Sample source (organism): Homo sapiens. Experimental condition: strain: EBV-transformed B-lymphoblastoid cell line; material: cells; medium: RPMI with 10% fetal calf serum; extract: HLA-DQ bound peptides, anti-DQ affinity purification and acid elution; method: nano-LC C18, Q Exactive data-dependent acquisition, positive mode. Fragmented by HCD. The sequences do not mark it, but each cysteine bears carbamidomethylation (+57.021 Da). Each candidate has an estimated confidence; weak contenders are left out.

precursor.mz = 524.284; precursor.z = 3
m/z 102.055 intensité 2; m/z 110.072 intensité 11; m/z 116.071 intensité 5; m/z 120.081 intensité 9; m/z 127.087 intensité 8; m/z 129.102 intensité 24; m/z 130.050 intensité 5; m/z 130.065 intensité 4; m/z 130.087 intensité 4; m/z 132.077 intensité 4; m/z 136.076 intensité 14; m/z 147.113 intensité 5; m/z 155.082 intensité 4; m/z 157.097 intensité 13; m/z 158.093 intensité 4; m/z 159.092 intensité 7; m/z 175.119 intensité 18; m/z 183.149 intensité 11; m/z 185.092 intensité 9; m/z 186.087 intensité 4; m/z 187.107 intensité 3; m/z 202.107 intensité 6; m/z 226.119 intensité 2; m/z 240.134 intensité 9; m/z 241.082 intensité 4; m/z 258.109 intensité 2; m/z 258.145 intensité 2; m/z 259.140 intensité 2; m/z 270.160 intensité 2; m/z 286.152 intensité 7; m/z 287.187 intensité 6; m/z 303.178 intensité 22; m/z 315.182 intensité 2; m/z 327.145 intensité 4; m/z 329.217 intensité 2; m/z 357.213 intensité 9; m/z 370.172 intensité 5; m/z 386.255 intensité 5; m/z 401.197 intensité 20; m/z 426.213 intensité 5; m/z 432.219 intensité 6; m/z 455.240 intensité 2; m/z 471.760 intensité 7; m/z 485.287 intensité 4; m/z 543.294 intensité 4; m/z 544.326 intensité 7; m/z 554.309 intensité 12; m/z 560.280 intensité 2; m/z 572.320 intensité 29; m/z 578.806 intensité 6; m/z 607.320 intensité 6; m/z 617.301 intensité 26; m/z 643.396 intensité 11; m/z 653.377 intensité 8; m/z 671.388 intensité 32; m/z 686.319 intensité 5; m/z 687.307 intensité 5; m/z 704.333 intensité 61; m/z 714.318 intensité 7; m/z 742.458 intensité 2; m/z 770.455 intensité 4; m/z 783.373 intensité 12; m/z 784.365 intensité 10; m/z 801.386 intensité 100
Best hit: KWASVVVPSGQEQR (confidence 99%)
Modifications: none | Chemical formula: C69H111N21O21 | Calculated mass: 1569.8263 Da | Share of listed intensity explained: 74% | Precursor neutral mass: 1569.830 Da | Stretches of unproven order: K1-W2, A3-V5
Fragment matches:
801.386  y7
704.333  y6
671.388  b6
572.320  b5
617.301  y5
303.178  y2
401.197  y7++
175.119  y1
157.097  int. PS-CO
554.309  b5-H2O
783.373  y7-H2O
643.396  a6
784.365  y7-NH3
357.213  int. ASVV
185.092  int. PS
240.134  int. ASV-H2O
653.377  b6-H2O
159.092  W immonium
544.326  a5
286.152  y2-NH3
432.219  y3
287.187  a2
686.319  y6-H2O
687.307  y6-NH3
370.172  int. PSGQ
770.455  b7
186.087  int. GQ
158.093  b2++
187.107  int. SV
455.240  b4-H2O
315.182  b2
742.458  a7
258.145  int. ASV
102.055  E immonium
560.280  y4
258.109  int. QE